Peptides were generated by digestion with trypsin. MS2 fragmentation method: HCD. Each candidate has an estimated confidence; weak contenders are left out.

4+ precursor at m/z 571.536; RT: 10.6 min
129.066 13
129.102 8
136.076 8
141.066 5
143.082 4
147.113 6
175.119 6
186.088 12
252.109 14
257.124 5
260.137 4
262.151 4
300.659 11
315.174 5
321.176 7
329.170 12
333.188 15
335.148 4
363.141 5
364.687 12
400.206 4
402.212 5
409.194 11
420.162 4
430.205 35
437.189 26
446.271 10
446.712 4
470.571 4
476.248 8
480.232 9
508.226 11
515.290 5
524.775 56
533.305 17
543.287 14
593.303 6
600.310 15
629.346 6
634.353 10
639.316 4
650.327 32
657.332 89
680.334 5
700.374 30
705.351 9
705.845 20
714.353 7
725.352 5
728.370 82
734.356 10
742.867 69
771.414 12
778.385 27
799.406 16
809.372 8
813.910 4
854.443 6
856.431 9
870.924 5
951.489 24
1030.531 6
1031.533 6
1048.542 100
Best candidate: RGSELGGAAGQGGHPPGYTSLASR [0.99]
Molecular formula: C95H151N33O33
Bonds covered: 18 of 23
Assignments: 129.066 [internal GA], 136.076 [Imm-Y], 143.082 [internal AA], 175.119 [y1], 186.088 [internal GQ], 252.109 [internal GGH], 257.124 [internal AGQ], 262.151 [y2], 300.659 [b6^2], 329.170 [b7^2], 333.188 [y3], 364.687 [b8^2], 400.206 [b9^2], 402.212 [a4], 430.205 [b4], 446.271 [y4], 476.248 [y9^2], 515.290 [y5-H2O], 524.775 [y10^2], 533.305 [y5], 543.287 [b5], 593.303 [y11^2], 600.310 [b6], 634.353 [y6], 639.316 [b7-H2O], 650.327 [y13^2], 657.332 [b7], 700.374 [a8], 705.351 [y14-H2O^2], 705.845 [y14-NH3^2], 714.353 [y14^2], 728.370 [b8], 734.356 [y15-NH3^2], 742.867 [y15^2], 771.414 [a9], 778.385 [y16^2], 799.406 [b9], 813.910 [y17^2], 854.443 [y8], 856.431 [b10], 870.924 [y19^2], 951.489 [y9], 1030.531 [y10-H2O], 1031.533 [y10-H2O M+1], 1048.542 [y10]